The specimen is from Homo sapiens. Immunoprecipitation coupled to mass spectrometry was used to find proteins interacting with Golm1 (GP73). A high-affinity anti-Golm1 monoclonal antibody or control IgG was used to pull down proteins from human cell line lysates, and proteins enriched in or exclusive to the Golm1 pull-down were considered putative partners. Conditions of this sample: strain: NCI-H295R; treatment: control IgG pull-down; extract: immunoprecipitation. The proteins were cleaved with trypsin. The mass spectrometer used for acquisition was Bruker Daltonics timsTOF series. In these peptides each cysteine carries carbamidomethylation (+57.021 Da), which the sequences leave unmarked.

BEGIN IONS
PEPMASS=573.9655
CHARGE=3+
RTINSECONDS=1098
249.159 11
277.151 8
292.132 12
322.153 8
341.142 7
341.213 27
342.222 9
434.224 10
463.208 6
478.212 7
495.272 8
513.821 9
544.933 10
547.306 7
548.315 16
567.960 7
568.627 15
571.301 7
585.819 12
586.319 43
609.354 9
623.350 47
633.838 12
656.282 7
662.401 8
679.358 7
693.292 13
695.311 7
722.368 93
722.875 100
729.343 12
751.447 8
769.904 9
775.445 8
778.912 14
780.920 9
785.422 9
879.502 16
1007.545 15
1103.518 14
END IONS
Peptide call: YLSWYQQKPGQPPK - 0.99
Mods: none
Molecular formula: C82H118N20O21
Precursor mass error: -2.0 ppm
Cleavages seen: 8 of 13
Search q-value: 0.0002
Observed mass: 1718.875 Da
Order not shown by the fragments: S3-W4, P9-Q11, P12-K14
Peaks accounted for: a2 = 249.159; b2 = 277.151; y3 = 341.213; precursor-18^3 = 567.960; y10^2 = 585.819; y6 = 623.350; b5-18 = 695.311; y12^2 = 722.368; y12^2 iso1 = 722.875; y7 = 751.447; y13-18^2 = 769.904; y13^2 = 778.912; y8 = 879.502; y9 = 1007.545